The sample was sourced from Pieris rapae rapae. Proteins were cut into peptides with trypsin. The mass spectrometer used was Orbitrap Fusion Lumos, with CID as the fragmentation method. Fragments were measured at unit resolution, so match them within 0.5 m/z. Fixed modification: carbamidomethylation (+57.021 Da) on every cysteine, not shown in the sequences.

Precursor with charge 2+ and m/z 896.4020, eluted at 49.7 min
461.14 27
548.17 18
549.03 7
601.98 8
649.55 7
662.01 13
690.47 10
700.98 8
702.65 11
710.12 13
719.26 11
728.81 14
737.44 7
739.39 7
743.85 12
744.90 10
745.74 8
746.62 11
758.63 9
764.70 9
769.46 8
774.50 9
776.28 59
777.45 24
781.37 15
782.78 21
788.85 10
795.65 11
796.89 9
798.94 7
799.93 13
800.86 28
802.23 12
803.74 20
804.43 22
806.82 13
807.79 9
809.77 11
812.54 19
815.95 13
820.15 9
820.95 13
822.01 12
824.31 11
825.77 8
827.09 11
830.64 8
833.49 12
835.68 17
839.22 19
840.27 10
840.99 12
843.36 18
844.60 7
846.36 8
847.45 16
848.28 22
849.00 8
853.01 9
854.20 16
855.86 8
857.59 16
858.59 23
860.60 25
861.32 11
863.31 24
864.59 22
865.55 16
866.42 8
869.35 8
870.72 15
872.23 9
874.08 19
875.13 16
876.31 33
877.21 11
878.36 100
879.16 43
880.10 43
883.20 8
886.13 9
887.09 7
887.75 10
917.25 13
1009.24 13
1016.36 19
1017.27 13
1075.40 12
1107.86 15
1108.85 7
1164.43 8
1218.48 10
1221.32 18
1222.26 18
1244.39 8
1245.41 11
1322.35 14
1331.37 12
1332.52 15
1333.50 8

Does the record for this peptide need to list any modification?
No reportable modification.

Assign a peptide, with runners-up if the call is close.
AIVDATGCEVGGNSPCGK - confident

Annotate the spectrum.
461.14 y4 | 548.17 y5 | 719.26 y7 | 776.28 y8 | 1164.43 y11 | 804.43 y16^2 | 917.25 b9 | 1016.36 b10 | 1244.39 b13 | 549.03 y5 M+1 | 777.45 y8 M+1 | 1017.27 b10 M+1

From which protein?
NADH dehydrogenase [ubiquinone] flavoprotein 2, mitochondrial (PIBRA_LOCUS9264, A0A9P0TJN1, Pieris brassicae), residues 145 to 162.

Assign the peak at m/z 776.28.
m/z 776.28 is y8: the last 8 residues (GGNSPCGK), charge 1+.